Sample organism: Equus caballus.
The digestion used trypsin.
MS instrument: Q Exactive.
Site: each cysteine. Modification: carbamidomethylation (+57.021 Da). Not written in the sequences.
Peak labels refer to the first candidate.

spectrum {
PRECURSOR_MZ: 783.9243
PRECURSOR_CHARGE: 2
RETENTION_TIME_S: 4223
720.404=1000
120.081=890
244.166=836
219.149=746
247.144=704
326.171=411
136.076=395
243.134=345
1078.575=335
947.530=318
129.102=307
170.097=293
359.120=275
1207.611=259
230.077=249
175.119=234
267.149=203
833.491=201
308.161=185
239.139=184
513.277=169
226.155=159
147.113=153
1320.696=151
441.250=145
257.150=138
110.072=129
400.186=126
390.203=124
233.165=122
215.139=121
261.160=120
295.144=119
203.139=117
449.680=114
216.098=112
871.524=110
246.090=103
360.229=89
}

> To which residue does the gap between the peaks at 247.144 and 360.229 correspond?
Observed difference: 113.085. Matching residue: leucine or isoleucine (L/I). Residue mass: 113.084.

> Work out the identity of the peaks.
y1 +R (175.12), y6 (720.40), y7 +I (833.49), y8 +N (947.53), y9 +M (1078.58), y10 +E (1207.61), y11 +L (1320.70), b2 +VF (247.14), b3 +L (360.23), a2 (219.15), int LE-CO (215.14), int FL-CO (233.17), int LE (243.13), int MN (246.09), int FL (261.16), int FLE (390.20), imm. F (120.08), imm. Y (136.08)

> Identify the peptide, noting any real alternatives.
VFLEMNIPYSVVR 99%

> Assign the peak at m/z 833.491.
m/z 833.491 corresponds to y7, i.e. the last 7 residues (IPYSVVR), charge 1+.